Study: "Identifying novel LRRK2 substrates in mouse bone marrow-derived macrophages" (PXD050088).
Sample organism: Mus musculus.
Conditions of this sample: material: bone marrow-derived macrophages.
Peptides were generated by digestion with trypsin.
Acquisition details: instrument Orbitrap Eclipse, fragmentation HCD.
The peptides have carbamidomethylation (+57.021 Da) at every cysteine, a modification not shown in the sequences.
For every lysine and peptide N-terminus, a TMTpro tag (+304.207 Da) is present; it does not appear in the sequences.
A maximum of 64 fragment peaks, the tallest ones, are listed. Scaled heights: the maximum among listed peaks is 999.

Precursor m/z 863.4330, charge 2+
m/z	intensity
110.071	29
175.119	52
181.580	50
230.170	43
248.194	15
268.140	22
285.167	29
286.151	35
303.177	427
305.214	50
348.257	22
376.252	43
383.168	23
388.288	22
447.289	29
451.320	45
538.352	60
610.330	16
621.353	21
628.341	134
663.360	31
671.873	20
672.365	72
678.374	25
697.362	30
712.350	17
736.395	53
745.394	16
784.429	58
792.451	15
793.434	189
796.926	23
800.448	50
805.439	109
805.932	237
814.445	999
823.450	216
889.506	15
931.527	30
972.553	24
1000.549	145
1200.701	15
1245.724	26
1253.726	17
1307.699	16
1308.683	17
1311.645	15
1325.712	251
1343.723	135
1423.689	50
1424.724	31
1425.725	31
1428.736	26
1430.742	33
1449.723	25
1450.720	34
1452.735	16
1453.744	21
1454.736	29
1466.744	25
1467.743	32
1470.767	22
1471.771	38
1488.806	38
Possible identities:
1. AASSGPRS(ph)PLDQR	near certain, 99%
Modified residues: phosphorylation on S8
Formula: C62[13C]7H118N21[15N]2O26P
Calculated monoisotopic mass: 1724.8532 Da
Error: -1.0 ppm
Species: Mus musculus
Neutral mass: 1724.851 Da
Matched peaks: y1+ (175.119), y2+ (303.177), y5+ (628.341), b1+ (376.252), b2+ (447.289), b4+ (621.353), b5+ (678.374), b7+ (931.527), b11+ (1423.689), b11++ (712.350), y2-H2O+ (285.167), y2-NH3+ (286.151), y5-H2O+ (610.330), y6-H3PO4+ (697.362), b8-H3PO4+ (1000.549), b11-H3PO4+ (1325.712), b11-H3PO4++ (663.360), a1+ (348.257), precursor-H3PO4++ (814.445), whole tag (305.214)